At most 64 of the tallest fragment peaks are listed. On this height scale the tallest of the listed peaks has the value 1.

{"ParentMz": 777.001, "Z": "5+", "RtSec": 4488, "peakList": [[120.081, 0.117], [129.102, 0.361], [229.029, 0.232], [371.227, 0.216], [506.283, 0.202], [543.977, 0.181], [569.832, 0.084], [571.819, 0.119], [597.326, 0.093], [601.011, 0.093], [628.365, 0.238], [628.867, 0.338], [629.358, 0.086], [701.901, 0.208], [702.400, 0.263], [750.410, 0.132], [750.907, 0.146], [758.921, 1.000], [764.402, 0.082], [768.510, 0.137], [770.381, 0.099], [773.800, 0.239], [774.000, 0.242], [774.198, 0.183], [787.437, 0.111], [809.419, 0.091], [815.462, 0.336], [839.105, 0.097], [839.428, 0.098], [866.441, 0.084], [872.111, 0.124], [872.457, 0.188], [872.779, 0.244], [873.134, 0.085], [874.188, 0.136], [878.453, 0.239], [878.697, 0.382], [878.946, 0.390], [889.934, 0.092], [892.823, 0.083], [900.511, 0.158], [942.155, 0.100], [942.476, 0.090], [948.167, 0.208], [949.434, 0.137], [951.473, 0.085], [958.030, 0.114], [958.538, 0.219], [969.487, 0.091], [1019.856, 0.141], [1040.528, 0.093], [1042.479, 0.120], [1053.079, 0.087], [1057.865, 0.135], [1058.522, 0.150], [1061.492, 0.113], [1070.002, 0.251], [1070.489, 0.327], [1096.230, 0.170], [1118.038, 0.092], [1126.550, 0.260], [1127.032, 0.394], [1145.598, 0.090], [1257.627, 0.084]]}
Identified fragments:
120.081	immonium F
371.227	b3
506.283	y12+++
543.977	y13+++
571.819	y9++
597.326	b5
628.365	y10++
628.867	y10++ M+1
701.901	y11++
702.400	y11++ M+1
750.410	y12-NH3++
750.907	y12-NH3++ M+1
758.921	y12++
809.419	y21+++
815.462	y13++
872.111	y23+++
889.934	b17++
900.511	y15++
951.473	b9-H2O
958.030	y16++
958.538	y16++ M+1
969.487	b9
1040.528	b10
1057.865	y29+++
1061.492	b21-NH3++
1070.002	b21++
1118.038	b22-NH3++
1126.550	b22++
Plausible peptides:
#1 KIEPELDGSAQVTSHDASTN(deam)GLINFIKQQREARVQ | highly likely, 90%
Modified residues: deamidation on N20
Elemental formula: C165H270N50O58
Bonds covered: 16 of 34
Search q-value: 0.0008
Taxon: Homo sapiens
Neutral mass: 3879.969 Da
Residues the ladder does not order: K1-E3, P4-E5, D7-S9, Q11-V12, T13-S14, H15-A17, S18-T19, K27-Q35

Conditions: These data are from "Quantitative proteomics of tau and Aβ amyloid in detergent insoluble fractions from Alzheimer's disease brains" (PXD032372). The sample under study is from Homo sapiens. Sample conditions: material: frontal cortex; clinical group: Alzheimer's disease. The protein sample was treated with Lys-N for digestion. Tandem mass spectra were obtained on Orbitrap Eclipse by means of HCD fragmentation.